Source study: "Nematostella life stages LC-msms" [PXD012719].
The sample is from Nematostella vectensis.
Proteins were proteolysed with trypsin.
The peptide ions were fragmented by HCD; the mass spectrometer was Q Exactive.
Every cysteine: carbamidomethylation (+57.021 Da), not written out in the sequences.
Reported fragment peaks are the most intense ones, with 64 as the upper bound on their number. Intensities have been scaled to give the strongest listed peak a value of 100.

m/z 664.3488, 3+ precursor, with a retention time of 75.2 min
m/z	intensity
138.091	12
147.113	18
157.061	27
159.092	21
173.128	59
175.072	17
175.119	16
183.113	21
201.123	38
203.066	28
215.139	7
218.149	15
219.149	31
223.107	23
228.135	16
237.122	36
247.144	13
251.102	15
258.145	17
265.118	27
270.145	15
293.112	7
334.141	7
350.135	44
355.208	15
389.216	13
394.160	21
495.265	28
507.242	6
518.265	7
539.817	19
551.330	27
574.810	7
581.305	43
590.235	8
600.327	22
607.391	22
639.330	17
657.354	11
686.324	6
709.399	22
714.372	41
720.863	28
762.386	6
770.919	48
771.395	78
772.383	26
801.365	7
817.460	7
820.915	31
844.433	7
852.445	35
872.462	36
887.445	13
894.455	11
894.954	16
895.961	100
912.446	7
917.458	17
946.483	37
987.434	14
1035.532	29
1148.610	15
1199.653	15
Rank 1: VTSYLNNPERPAFLNQK
P(correct): 99%
Chemical formula: C89H139N25O27
Precursor error: -1.3 ppm
Protein: Uncharacterized protein (NEMVEDRAFT_v1g237029, A7S8J3)
Protein positions: 121-137
Protein's organism: Nematostella vectensis
Measured neutral mass: 1990.025 Da
Order taken from the database: P8-R10, P11-L14
Assignments: y2++ (138.091), y1 (147.113), a2 (173.128), b2-H2O (183.113), b2 (201.123), y2-NH3 (258.145), b3-H2O (270.145), y3 (389.216), y10++ (600.327), y11++ (657.354), y12++ (714.372), y13++ (770.919), y7 (817.460), y14++ (852.445), y15-NH3++ (887.445), y15++ (895.961), y16++ (946.483), y10 (1199.653)